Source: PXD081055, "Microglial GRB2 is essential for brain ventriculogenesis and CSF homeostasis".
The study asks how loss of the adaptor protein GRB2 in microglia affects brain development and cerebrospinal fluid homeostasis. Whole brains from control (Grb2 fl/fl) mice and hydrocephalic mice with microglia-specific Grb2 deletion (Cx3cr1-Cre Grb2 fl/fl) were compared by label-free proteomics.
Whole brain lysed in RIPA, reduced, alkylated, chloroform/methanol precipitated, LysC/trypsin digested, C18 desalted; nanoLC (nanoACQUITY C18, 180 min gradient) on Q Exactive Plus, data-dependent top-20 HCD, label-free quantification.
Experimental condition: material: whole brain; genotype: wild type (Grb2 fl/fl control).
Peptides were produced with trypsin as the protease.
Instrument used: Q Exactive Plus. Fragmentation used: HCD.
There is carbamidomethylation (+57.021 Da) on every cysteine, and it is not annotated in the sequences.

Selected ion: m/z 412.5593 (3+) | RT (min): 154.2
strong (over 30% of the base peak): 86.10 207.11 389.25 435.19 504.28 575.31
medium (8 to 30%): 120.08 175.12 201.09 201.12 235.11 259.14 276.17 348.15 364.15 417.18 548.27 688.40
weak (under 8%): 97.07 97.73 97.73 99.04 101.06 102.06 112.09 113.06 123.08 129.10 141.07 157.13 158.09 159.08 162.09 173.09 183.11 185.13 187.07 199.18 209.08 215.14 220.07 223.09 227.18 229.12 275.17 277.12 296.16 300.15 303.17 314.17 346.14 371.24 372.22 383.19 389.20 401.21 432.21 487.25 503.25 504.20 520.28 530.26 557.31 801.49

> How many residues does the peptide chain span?
11 amino acid residues.

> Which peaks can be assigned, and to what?
175.12 (y1) | 276.17 (y2) | 389.25 (y3) | 504.28 (y4) | 575.31 (y5) | 688.40 (y6) | 801.49 (y7) | 235.11 (b2) | 364.15 (b3) | 435.19 (b4) | 548.27 (b5) | 158.09 (y1-NH3) | 259.14 (y2-NH3) | 371.24 (y3-H2O) | 372.22 (y3-NH3) | 487.25 (y4-NH3) | 557.31 (y5-H2O) | 346.14 (b3-H2O) | 417.18 (b4-H2O) | 530.26 (b5-H2O) | 207.11 (a2) | 520.28 (a5) | 157.13 (int(AL-CO)) | 159.08 (int(AD-CO)) | 173.09 (int(EA-CO)) | 185.13 (int(AL)) | 187.07 (int(AD)) | 199.18 (int(LL-CO)) | 201.09 (int(EA)) | 201.12 (int(DL-CO)) | 215.14 (int(LT)) | 227.18 (int(LL)) | 229.12 (int(DL)) | 277.12 (int(FE)) | 296.16 (int(EAL-H2O)) | 300.15 (int(LAD)) | 314.17 (int(EAL)) | 348.15 (int(FEA)) | 86.10 (Imm-L/I) | 102.06 (Imm-E) | 112.09 (Imm-R-NH3) | 120.08 (Imm-F)

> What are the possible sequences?
SFEALLADLTR 99%